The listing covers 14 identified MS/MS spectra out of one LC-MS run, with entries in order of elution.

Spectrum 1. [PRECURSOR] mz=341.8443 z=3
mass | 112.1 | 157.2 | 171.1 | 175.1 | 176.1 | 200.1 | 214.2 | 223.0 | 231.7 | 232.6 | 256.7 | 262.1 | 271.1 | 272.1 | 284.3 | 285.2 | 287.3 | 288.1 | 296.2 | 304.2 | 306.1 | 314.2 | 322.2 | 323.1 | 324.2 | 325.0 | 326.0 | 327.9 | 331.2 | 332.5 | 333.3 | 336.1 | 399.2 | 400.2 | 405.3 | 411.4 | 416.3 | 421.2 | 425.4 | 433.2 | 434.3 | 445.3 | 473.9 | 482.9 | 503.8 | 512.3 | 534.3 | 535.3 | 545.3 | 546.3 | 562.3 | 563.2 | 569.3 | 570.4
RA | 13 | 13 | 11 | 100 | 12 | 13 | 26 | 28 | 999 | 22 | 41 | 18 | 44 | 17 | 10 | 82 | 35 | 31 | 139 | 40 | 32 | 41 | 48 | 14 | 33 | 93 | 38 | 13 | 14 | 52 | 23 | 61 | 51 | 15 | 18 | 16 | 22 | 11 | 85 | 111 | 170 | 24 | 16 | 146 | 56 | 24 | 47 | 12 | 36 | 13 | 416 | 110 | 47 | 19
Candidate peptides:
1. RFEEMRR [99%]
Mods: none
Molecular formula: C42H70N16O12S
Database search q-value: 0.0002
Protein: Galactofuranosyltransferase GlfT2 (glfT2, O53585)
Residues: 601-607
Organism: Mycobacterium tuberculosis
Residues the ladder does not order: M5-R6
Peaks accounted for: y1 175.1, y3++ 231.7, y4++ 296.2, y6++ 434.3, b2 304.2, b3 433.2, b4 562.3, y2-NH3 314.2, y3-NH3 445.3, b6++ or y6-H2O++ 425.4, b4 M+1 563.2

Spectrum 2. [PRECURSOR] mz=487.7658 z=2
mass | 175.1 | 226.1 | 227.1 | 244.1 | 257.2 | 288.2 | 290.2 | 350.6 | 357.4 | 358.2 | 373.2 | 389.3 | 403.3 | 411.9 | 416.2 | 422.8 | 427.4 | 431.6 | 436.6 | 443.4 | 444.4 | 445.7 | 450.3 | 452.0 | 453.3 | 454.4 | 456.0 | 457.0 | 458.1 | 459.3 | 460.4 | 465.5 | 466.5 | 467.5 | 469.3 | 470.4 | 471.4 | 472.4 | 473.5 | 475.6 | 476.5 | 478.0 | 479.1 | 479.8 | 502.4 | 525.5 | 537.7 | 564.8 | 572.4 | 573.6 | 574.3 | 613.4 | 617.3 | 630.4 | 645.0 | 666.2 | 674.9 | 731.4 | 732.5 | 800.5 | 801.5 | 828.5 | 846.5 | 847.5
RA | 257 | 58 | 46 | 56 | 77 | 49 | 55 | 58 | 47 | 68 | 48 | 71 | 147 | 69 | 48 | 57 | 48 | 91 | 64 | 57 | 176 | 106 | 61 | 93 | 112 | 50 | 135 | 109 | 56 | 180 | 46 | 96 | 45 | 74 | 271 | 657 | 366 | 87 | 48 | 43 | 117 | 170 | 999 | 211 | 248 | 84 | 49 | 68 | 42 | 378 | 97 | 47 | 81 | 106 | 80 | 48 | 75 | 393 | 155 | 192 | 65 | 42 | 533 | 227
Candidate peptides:
1. KDTQVLDR [99%]
Mods: none
Molecular formula: C40H71N13O15
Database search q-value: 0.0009
Protein: DNA translocase FtsK (ftsK, P9WNA3)
Residues: 329-336
Organism: Mycobacterium tuberculosis
Residues the ladder does not order: none
Peaks accounted for: y1 175.1, y2 290.2, y3 403.3, y4 502.4, y5 630.4, y6 731.4, y7 846.5, b2 244.1, b5 572.4, b7 800.5, y5-NH3 613.4, y7-H2O 828.5, b2-H2O 226.1, parent-H2O++ 479.1, y6 M+1 732.5, b7 M+1 801.5, y7 M+1 847.5

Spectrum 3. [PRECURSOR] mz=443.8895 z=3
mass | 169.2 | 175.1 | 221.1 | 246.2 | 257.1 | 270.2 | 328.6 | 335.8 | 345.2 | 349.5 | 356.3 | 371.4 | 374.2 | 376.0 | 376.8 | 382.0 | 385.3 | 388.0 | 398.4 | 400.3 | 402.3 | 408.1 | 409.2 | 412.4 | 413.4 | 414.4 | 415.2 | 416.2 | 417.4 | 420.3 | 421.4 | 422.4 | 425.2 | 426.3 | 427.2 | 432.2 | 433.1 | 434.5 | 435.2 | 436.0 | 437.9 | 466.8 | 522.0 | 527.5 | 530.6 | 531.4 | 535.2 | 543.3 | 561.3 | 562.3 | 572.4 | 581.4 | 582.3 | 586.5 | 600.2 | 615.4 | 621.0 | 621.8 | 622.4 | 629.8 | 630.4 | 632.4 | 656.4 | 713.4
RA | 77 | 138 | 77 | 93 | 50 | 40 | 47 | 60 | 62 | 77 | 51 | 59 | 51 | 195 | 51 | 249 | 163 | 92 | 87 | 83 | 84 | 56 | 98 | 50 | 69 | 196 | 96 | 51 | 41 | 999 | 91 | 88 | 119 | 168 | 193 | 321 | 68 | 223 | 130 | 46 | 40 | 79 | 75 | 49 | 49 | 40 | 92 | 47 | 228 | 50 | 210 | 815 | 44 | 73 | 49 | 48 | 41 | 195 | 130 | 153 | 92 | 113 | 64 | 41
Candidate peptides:
1. APTQHYAESVAR [99%]
Mods: none
Molecular formula: C57H88N18O19
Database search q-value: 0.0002
Protein: Adenylate cyclase (cya, P9WQ35)
Residues: 32-43
Organism: Mycobacterium tuberculosis
Residues the ladder does not order: none
Peaks accounted for: y1 175.1, y2 246.2, y3 345.2, y4 432.2, y5 561.3, y6 632.4, y7++ 398.4, y8++ 466.8, y10++ 581.4, y11++ 629.8, y11+++ 420.3, b2 169.2, b3 270.2, b5 535.2, b7++ 385.3, y10-H2O++ 572.4, y4 M+1 433.1, y5 M+1 562.3

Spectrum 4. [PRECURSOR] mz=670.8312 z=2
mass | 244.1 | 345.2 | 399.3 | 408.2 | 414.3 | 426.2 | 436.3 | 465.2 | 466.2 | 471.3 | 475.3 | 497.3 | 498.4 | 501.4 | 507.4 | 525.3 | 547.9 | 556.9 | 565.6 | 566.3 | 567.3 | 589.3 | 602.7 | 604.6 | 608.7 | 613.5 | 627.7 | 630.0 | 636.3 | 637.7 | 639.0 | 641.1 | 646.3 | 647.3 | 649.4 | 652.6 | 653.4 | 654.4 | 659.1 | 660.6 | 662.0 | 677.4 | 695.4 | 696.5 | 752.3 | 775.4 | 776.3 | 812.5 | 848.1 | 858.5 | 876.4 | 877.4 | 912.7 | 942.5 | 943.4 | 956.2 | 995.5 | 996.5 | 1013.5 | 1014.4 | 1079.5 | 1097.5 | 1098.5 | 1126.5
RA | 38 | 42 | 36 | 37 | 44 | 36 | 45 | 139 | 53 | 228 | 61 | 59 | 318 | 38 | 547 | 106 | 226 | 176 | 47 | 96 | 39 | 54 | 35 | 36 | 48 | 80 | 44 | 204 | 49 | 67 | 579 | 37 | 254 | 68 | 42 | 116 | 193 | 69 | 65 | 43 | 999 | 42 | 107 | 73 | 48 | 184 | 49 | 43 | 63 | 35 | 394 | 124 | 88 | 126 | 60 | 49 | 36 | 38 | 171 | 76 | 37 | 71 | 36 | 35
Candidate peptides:
1. DIVHTEGPM(ox)TPK [99%]
Mods: oxidation on M9
Molecular formula: C57H93N15O20S
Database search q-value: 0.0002
Protein: Serine/threonine-protein kinase PknB (pknB, P9WI81)
Residues: 102-113
Organism: Mycobacterium tuberculosis
Residues the ladder does not order: P8-M9, P11-K12
Peaks accounted for: y2 244.1, y3 345.2, y5 589.3, y6 646.3, y7 775.4, y8 876.4, y9 1013.5, y9++ 507.4, y10++ 556.9, y11++ 613.5, b4 465.2, b5 566.3, b6 695.4, b7 752.3, b10 1097.5, y4-NH3 475.3, y8-H2O 858.5, y9-H2O 995.5, y9-H2O++ 498.4, y10-H2O++ 547.9, b6-H2O 677.4, b10-H2O 1079.5, parent-H2O++ 662.0, b4 M+1 466.2, b5 M+1 567.3, y6 M+1 647.3, y7 M+1 776.3, y8 M+1 877.4, y9 M+1 1014.4, b10 M+1 1098.5

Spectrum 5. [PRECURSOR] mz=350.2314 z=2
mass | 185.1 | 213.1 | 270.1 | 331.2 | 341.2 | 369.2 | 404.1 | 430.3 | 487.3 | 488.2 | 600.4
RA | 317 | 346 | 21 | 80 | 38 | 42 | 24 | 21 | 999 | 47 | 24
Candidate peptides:
1. VIGVGVR [99%]
Mods: none
Molecular formula: C31H58N10O8
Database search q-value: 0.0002
Protein: Glycerol-3-phosphate dehydrogenase 2 (glpD2, P9WN79)
Residues: 220-226
Organism: Mycobacterium tuberculosis
Residues the ladder does not order: G5-R7
Peaks accounted for: y3 331.2, y4 430.3, y5 487.3, y6 600.4, b2 213.1, b3 270.1, b4 369.2, a2 185.1, y5 M+1 488.2

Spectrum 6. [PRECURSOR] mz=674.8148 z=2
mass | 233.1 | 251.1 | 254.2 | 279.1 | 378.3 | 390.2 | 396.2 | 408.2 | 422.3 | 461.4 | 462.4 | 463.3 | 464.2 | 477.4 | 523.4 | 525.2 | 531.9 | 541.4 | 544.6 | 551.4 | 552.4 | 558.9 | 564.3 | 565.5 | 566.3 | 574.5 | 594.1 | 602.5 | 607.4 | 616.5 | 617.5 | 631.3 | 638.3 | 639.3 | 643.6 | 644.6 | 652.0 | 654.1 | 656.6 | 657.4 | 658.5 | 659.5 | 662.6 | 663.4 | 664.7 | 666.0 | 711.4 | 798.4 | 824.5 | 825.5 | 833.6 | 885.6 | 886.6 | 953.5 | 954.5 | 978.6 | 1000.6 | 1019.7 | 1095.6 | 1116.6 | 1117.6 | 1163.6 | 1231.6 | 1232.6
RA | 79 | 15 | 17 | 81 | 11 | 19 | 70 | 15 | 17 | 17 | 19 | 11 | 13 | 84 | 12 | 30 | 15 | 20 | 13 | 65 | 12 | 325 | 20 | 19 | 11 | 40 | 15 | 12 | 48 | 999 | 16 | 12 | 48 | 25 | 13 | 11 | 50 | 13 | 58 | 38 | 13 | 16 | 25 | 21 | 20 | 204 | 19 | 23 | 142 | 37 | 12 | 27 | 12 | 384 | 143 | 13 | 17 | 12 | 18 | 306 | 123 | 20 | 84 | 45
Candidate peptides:
1. RPPAESWEYDV [99%]
Mods: none
Molecular formula: C61H85N15O20
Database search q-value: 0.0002
Residues the ladder does not order: R1-E5
Peaks accounted for: y2 233.1, y3 396.2, y4 525.2, y6 798.4, b5 551.4, b6 638.3, b7 824.5, b8 953.5, b8++ 477.4, b9 1116.6, b9++ 558.9, b10 1231.6, b10++ 616.5, parent-H2O++ 666.0, b5 M+1 552.4, b6 M+1 639.3, b7 M+1 825.5, b8 M+1 954.5, b9 M+1 1117.6, b10 M+1 1232.6

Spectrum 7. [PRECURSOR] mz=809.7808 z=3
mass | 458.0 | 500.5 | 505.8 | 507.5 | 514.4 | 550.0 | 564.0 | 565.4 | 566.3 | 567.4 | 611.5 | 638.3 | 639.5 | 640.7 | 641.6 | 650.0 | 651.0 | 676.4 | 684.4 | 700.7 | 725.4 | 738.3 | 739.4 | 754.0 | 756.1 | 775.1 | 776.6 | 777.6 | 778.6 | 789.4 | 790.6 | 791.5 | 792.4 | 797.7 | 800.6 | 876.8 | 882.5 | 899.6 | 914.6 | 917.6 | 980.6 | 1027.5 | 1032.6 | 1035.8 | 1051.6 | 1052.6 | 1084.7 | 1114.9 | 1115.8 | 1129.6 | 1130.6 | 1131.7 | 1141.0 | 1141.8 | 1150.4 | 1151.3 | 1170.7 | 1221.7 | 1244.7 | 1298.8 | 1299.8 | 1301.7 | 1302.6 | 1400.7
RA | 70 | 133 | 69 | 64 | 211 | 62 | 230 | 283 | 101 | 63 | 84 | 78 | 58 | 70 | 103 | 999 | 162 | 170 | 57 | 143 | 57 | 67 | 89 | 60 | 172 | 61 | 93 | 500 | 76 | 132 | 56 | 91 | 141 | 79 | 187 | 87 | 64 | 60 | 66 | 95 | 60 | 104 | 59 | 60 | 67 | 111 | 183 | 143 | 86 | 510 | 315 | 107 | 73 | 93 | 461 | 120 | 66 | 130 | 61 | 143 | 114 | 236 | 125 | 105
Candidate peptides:
1. KAGYRPQLIVGDPDQISTEVLK [99%]
Mods: none
Molecular formula: C108H179N29O34
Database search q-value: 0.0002
Residues the ladder does not order: G3-L8, S17-V20, L21-K22
Peaks accounted for: y6 676.4, y7 789.4, y8 917.6, y9 1032.6, y10 1129.6, y10++ 565.4, y11 1244.7, y12 1301.7, y13 1400.7, y20++ 1114.9, y21++ 1150.4, b8 914.6, b8++ 458.0, b9 1027.5, b9++ 514.4, b10++ 564.0, b12 1298.8, b12++ 650.0, b14++ 756.1, b16++ 876.8, b20++ 1084.7, y8-H2O 899.6, y7 M+1 790.6, y10 M+1 1130.6, b12 M+1 1299.8, y12 M+1 1302.6

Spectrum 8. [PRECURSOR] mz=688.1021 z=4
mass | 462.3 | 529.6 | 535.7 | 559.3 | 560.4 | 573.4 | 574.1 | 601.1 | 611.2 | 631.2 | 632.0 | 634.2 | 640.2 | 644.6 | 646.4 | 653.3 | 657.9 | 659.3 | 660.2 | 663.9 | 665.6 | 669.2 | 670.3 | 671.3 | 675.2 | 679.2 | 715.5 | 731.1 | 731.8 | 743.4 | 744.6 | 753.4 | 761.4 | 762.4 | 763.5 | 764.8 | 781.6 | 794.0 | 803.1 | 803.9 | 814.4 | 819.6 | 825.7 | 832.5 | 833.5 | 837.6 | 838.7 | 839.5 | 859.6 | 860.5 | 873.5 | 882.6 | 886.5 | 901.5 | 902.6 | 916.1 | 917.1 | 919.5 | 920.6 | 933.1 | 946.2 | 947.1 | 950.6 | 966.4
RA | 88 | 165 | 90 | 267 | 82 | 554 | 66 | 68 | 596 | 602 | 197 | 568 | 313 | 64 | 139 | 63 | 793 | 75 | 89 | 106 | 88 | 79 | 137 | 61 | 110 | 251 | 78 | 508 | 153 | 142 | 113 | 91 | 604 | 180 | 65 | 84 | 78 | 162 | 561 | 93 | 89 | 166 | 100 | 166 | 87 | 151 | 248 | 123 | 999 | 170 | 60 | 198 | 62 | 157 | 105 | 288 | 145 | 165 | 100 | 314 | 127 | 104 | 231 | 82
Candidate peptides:
1. AQEHDAARPDAELTVILSADSPSVTR [90%]
Mods: none
Molecular formula: C115H189N35O43
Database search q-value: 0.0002
Protein: Uncharacterized GMC-type oxidoreductase Rv0492c (Rv0492c, P9WMV7)
Residues: 121-146
Organism: Mycobacterium tuberculosis
Residues the ladder does not order: A1-T14, S23-R26
Peaks accounted for: y4 462.3, y5 559.3, y6 646.4, y7 761.4, y8 832.5, y9 919.5, b14++ 753.4, b15++ 803.1, b16++ 859.6, b17++ 916.1, b17+++ 611.2, b18+++ 640.2, b21+++ 731.1, y7-H2O 743.4, y8-H2O 814.4, b16+++ or y11++ 573.4, y5 M+1 560.4, y7 M+1 762.4, y8 M+1 833.5, y9 M+1 920.6

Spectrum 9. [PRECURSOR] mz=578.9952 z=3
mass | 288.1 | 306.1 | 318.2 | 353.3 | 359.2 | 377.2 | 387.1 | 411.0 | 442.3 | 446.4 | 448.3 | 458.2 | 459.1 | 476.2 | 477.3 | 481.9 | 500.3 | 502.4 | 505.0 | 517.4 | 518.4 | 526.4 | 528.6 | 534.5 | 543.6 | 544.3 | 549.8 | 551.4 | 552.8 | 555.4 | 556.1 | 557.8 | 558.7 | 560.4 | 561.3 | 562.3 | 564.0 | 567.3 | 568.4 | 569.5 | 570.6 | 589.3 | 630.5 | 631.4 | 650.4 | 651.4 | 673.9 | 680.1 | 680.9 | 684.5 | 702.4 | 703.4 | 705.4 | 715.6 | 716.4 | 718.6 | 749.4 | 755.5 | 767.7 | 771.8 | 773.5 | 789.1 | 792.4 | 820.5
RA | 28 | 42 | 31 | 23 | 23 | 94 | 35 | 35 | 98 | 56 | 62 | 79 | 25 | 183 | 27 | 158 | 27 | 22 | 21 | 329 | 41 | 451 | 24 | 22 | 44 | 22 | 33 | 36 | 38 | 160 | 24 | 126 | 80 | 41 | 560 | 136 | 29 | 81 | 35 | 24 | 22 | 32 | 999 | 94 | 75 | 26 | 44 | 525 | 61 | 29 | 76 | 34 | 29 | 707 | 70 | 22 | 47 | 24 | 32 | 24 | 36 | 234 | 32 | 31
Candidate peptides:
1. ASM(ox)AVLLAAAAVAHPIGR [99%]
Mods: oxidation on M3
Molecular formula: C76H131N23O21S
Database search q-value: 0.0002
Protein: Lysoplasmalogenase (Rv1401, P9WG51)
Residues: 69-86
Organism: Mycobacterium tuberculosis
Residues the ladder does not order: A13-H14, P15-R18
Peaks accounted for: y4 442.3, y6 650.4, y7 749.4, y8 820.5, y10++ 481.9, y11++ 517.4, y13++ 630.5, y14++ 680.1, y15++ 715.6, y16++ 789.1, y16+++ 526.4, y17+++ 555.4, b3 306.1, b4 377.2, b5 476.2, b6 589.3, b7 702.4, y5-H2O 561.3, b3-H2O 288.1, b8-H2O 755.5, b5 M+1 477.3, y6 M+1 651.4, b7 M+1 703.4

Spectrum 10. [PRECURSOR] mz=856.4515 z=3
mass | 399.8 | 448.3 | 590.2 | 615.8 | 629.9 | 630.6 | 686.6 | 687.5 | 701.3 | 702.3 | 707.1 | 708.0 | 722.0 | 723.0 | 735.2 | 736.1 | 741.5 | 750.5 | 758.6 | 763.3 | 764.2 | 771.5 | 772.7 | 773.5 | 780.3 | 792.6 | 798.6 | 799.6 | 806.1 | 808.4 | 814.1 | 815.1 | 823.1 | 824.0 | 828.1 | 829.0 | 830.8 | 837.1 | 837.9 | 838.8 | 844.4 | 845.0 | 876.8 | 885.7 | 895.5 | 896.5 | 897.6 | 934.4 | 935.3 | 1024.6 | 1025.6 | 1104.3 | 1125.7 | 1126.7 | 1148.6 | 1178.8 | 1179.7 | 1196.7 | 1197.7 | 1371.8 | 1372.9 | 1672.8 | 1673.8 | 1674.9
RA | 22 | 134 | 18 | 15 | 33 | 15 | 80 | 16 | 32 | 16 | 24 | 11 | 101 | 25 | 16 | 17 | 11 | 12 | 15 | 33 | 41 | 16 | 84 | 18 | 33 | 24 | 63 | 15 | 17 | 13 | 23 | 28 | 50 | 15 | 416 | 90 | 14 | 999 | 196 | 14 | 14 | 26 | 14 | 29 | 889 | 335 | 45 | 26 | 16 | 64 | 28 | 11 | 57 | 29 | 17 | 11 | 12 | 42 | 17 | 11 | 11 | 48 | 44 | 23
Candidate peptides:
1. WRPM(ox)YLAGPGLLATEPPPTAGSIR [90%]
Mods: oxidation on M4
Molecular formula: C117H183N31O32S
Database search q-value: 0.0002
Residues the ladder does not order: W1-L11, P18-R24
Peaks accounted for: y7 701.3, y8 798.6, y8++ 399.8, y9 895.5, y9++ 448.3, y10 1024.6, y11 1125.7, y12 1196.7, b11++ 629.9, b12 1371.8, b12++ 686.6, b13++ 722.0, b14++ 772.7, b15 1672.8, b15++ 837.1, b16++ 885.7, b15-H2O++ 828.1, y7 M+1 702.3, y8 M+1 799.6, y9 M+1 896.5, y10 M+1 1025.6, y11 M+1 1126.7, y12 M+1 1197.7, b12 M+1 1372.9, b15 M+1 1673.8

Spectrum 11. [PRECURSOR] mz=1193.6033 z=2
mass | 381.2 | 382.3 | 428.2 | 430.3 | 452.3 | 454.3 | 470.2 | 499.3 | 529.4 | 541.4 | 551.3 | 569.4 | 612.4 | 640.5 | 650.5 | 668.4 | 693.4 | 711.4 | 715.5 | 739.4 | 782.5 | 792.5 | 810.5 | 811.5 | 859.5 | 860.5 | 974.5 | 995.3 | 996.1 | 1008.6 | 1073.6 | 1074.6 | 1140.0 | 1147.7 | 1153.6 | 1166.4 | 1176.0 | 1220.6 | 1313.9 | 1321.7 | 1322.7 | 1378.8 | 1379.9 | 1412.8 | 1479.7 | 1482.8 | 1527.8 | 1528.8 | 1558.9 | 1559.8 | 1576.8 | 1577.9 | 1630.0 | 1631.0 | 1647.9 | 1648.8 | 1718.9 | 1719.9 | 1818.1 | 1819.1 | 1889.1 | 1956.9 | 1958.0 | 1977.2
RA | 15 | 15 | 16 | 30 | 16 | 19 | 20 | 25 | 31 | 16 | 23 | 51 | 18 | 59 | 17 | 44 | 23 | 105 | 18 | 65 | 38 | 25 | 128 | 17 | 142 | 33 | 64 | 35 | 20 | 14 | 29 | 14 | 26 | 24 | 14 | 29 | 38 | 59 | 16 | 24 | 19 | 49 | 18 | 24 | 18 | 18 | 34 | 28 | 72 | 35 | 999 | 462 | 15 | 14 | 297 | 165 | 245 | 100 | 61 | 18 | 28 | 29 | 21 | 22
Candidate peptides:
1. VPDVSAVAAPTGTFVDGSWVGTPR [99%]
Mods: none
Molecular formula: C107H164N28O34
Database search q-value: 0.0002
Residues the ladder does not order: V1-S5, P10-T11, G17-S18, G21-R24
Peaks accounted for: y4 430.3, y5 529.4, y6 715.5, y8 859.5, y9 974.5, y10 1073.6, y11 1220.6, y12 1321.7, y13 1378.8, y15 1576.8, y16 1647.9, y17 1718.9, y18 1818.1, y19 1889.1, b6 569.4, b7 668.4, b8 739.4, b9 810.5, b11 1008.6, b15 1412.8, b16 1527.8, b20 1956.9, y15-H2O 1558.9, b6-H2O 551.3, b9-H2O 792.5, a5 470.2, a7 640.5, a8 711.4, a9 782.5, b9 M+1 811.5, y8 M+1 860.5, y10 M+1 1074.6, y12 M+1 1322.7, y13 M+1 1379.9, b16 M+1 1528.8, y15 M+1 1577.9, y16 M+1 1648.8, y17 M+1 1719.9, y18 M+1 1819.1

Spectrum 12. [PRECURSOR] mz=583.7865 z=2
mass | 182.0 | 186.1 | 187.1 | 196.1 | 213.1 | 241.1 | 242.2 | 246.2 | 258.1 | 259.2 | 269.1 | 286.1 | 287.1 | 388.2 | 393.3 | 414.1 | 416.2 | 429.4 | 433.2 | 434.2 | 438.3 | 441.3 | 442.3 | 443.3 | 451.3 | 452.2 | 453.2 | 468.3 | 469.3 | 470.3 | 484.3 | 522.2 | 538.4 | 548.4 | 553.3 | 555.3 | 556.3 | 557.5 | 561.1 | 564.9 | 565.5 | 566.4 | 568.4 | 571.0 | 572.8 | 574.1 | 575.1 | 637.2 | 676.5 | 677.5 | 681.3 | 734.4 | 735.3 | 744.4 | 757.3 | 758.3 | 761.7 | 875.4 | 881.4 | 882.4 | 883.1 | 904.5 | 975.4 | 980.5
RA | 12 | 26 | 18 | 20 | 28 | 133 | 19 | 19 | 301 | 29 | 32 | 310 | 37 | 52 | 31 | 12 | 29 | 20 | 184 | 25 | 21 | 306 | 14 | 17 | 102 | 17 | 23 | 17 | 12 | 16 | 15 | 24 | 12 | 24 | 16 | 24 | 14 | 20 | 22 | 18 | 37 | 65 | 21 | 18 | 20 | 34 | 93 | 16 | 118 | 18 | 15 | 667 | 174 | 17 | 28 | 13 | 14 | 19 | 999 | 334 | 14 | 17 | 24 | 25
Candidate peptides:
1. WVFPDEFAR [99%]
Mods: none
Molecular formula: C57H75N13O14
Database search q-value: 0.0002
Residues the ladder does not order: P4-D5, F7-R9
Peaks accounted for: y3 393.3, y4 522.2, y6 734.4, y7 881.4, y7++ 441.3, y8 980.5, b2 286.1, b3 433.2, b2-NH3 269.1, b3-NH3 416.2, b6-NH3 757.3, b8-NH3 975.4, a2 258.1, parent-H2O++ 575.1, b3 M+1 434.2, y6 M+1 735.3, b6-NH3 M+1 758.3, y7 M+1 882.4

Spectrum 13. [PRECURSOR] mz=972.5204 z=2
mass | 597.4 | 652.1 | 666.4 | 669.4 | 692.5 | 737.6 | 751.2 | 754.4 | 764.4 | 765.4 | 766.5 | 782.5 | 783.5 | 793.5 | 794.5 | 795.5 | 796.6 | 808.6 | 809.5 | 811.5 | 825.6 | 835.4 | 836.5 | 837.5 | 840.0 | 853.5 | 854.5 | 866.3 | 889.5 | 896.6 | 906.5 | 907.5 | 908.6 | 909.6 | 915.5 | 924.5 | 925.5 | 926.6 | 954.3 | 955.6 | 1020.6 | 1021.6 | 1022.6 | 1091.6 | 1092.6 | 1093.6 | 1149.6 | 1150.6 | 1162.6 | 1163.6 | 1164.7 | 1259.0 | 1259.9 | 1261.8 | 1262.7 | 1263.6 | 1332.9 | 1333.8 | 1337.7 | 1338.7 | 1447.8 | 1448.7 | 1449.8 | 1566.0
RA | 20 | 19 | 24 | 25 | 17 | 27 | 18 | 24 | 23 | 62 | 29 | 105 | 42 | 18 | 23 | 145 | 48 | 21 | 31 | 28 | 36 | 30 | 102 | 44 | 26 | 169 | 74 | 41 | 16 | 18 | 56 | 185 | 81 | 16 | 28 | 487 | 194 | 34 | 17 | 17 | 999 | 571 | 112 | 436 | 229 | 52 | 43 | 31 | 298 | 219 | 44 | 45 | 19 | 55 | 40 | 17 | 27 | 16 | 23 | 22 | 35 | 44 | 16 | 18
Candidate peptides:
1. NVLGIDAVAAPQPTFAGFR [99%]
Mods: none
Molecular formula: C89H138N24O25
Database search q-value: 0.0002
Protein: ABC transporter substrate-binding protein (dppA, A0A045KE34)
Residues: 408-426
Organism: Mycobacterium tuberculosis
Residues the ladder does not order: V2-L3, G4-I5, P11-Q12, P13-T14, F15-R19
Peaks accounted for: y5 597.4, y7 795.5, y9 1020.6, y10 1091.6, y11 1162.6, y12 1261.8, y13 1332.9, y14 1447.8, y16++ 809.5, y18++ 915.5, b8 782.5, b9 853.5, b10 924.5, b12 1149.6, b7-NH3 666.4, b8-H2O 764.4, b8-NH3 765.4, b9-H2O 835.4, b9-NH3 836.5, b10-NH3 907.5, a8 754.4, a9 825.6, b8-NH3 M+1 766.5, b8 M+1 783.5, y7 M+1 796.6, b9-NH3 M+1 837.5, b9 M+1 854.5, b10-NH3 M+1 908.6, b10 M+1 925.5, y10 M+1 1092.6, b12 M+1 1150.6, y11 M+1 1163.6, y12 M+1 1262.7, y13 M+1 1333.8

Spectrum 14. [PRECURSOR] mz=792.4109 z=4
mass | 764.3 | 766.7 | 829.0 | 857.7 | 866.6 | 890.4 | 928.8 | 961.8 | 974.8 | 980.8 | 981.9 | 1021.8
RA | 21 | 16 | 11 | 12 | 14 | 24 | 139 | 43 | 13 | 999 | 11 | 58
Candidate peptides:
1. NIGVDALDELADRAPLLRDDAVTC(cam)GLIDR [90%]
Mods: carbamidomethylation on C24
Molecular formula: C133H224N40O47S
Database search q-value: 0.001
Residues the ladder does not order: N1-I2, G3-V4, A6-R29
Peaks accounted for: y24+++ 890.4, y25+++ 928.8, y27+++ 980.8

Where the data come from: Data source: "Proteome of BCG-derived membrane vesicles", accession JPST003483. The sample was obtained from Mycobacterium tuberculosis variant bovis BCG. The proteomes of membrane vesicles (extracellular vesicles) from Mycobacterium bovis BCG were compared between two culture conditions: static culture in Sauton's medium, used for vaccine production, and planktonic culture in Mueller-Hinton II broth. Two samples came from each condition. Digestion protease: trypsin. Mass spectrometer used: LTQ Orbitrap Velos Pro. Expect fragment mass errors of up to 0.5 m/z.